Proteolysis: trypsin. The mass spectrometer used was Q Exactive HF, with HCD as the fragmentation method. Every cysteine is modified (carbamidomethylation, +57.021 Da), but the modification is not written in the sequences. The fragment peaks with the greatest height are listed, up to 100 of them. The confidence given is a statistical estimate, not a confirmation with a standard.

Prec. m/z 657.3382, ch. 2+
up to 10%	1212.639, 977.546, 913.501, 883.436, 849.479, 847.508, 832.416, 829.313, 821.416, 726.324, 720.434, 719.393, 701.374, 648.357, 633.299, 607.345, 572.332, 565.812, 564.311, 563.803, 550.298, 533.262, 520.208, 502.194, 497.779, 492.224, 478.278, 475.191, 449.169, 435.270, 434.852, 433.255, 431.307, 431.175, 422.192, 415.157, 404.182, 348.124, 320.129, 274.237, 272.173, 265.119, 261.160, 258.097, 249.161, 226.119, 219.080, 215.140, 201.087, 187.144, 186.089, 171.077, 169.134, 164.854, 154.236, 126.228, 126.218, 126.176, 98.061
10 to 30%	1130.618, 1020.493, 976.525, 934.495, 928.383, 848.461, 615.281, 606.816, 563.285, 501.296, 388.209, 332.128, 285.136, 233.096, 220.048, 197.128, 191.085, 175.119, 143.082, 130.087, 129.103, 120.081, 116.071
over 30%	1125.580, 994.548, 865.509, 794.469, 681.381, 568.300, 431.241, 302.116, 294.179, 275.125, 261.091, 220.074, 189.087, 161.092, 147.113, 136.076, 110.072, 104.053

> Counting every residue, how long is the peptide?
The peptide is 11 residues long.

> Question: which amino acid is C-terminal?
That is lysine (K).

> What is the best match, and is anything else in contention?
TSMEALIHHFK
Confidence: secure, 99%
Close rivals: none close

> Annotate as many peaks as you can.
imm(M) 104.053
imm(H) 110.072
imm(F) 120.081
y1-H2O+ 129.103
y1-NH3+ 130.087
y1+ 147.113
a2+ 161.092
b2-H2O+ 171.077
b2+ 189.087
internal SM-CO 191.085
internal EA 201.087
internal SM 219.080
internal ME-CO 233.096
internal ME 261.091
internal HH 275.125
internal HF 285.136
y2+ 294.179
b3-H2O+ 302.116
b3+ 320.129
internal MEA 332.128
internal SME 348.124
internal IHH 388.209
internal HHF 422.192
y3+ 431.241
y7++ 433.255
internal ALIH 435.270
b4+ 449.169
y8++ 497.779
internal LIHH 501.296
b5-H2O+ 502.194
b5+ 520.208
y4+ 568.300
y10++ 606.816
b6-H2O+ 615.281
b6+ 633.299
y5+ 681.381
y6+ 794.469
y7+ 865.509
b8+ 883.436
y8-H2O+ 976.525
y8+ 994.548
b9+ 1020.493
y9+ 1125.580
y10+ 1212.639

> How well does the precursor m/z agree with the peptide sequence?
The calculated m/z is 657.3372, so the error is +1.6 ppm.